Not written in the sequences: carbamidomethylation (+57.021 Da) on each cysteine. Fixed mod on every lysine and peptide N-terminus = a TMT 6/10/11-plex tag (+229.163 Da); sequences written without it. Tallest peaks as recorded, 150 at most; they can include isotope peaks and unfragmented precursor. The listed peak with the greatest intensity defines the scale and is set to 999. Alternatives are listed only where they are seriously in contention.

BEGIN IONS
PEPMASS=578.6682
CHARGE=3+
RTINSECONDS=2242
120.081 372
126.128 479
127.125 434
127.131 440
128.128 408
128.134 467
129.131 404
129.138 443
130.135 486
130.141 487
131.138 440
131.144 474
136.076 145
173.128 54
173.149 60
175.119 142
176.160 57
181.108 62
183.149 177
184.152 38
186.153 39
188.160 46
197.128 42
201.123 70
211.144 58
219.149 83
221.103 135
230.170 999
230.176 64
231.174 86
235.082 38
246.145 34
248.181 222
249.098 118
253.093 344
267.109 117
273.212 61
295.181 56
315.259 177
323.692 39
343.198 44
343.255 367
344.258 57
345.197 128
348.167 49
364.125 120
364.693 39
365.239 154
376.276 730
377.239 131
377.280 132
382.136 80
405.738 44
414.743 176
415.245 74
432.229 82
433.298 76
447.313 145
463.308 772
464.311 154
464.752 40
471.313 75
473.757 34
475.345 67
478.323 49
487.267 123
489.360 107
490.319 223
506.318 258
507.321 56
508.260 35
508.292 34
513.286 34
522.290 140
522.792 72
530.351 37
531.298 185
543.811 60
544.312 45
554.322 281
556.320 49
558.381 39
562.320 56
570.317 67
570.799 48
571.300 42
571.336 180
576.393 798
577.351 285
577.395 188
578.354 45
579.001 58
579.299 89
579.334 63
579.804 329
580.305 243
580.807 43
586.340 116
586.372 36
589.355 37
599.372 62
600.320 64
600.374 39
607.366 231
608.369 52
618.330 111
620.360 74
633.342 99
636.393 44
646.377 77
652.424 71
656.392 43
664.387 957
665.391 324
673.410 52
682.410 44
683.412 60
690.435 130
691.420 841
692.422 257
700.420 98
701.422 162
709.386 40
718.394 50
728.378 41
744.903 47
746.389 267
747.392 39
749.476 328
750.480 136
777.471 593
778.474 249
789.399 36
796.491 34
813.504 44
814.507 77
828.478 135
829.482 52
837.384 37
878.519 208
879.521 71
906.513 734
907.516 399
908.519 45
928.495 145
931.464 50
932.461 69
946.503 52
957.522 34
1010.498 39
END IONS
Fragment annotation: 376.28 [y(1) +K]; 463.31 [y(2) +S]; 576.39 [y(3) +L]; 691.42 [y(4) +D]; 828.48 [y(5) +H]; 414.74 [y(5)++]; 957.52 [y(6) +E]; 343.26 [b(1) +L]; 506.32 [b(2) +Y]; 607.37 [b(3) +T]; 664.39 [b(4) +G]; 777.47 [b(5) +L]; 906.51 [b(6) +E]; 522.29 [b(7)++ +H]; 558.38 [y(3)-H2O]; 673.41 [y(4)-H2O]; 405.74 [y(5)-H2O++]; 589.36 [b(3)-H2O]; 646.38 [b(4)-H2O]; 513.29 [b(7)-H2O++]; 570.80 [b(8)-H2O++]; 315.26 [a(1)]; 478.32 [a(2)]; 636.39 [a(4)]; 749.48 [a(5)]; 878.52 [a(6)]; 173.13 [LS-CO internal]; 201.12 [LS internal]; 249.10 [EH-H2O internal]; 253.09 [HD internal]; 267.11 [EH internal]; 364.13 [EHD-H2O internal]; 382.14 [EHD internal]; 136.08 [imm Y]; 230.17 [tag ion]; 126.13 [reporter]; 127.13 [reporter]; 127.13 [reporter]; 128.13 [reporter]; 128.13 [reporter]; 129.13 [reporter]; 129.14 [reporter]; 130.14 [reporter]; 130.14 [reporter]; 131.14 [reporter]; 131.14 [reporter]; 231.17 [tag ion isotope]; 344.26 [b(1) isotope]; 377.28 [y(1) isotope]; 415.25 [y(5)++ isotope]; 464.31 [y(2) isotope]; 507.32 [b(2) isotope]; 522.79 [b(7)++ isotope]; 571.30 [b(8)-H2O++ isotope]; 577.40 [y(3) isotope]; 608.37 [b(3) isotope]; 665.39 [b(4) isotope]; 692.42 [y(4) isotope]; 750.48 [a(5) isotope]; 778.47 [b(5) isotope]; 829.48 [y(5) isotope]; 879.52 [a(6) isotope]; 907.52 [b(6) isotope]; 908.52 [b(6) 2nd isotope]
Best match: LYTGLEHDLSK (0.99)
Mods: only the fixed ones | Calculated monoisotopic mass: 1732.9765 Da | Precursor error: +3.6 ppm | Matched intensity: 69% | Cleavages seen: 10 of 10 | Organism: Rattus norvegicus | Observed mass: 1732.983 Da | Order taken from the database: none

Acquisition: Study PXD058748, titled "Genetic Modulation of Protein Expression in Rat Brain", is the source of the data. Taxon: Rattus norvegicus. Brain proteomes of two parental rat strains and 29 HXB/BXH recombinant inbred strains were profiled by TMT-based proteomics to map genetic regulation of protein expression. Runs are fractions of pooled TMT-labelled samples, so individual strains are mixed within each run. enzyme=trypsin. Spectra were recorded on Orbitrap Fusion using HCD fragmentation.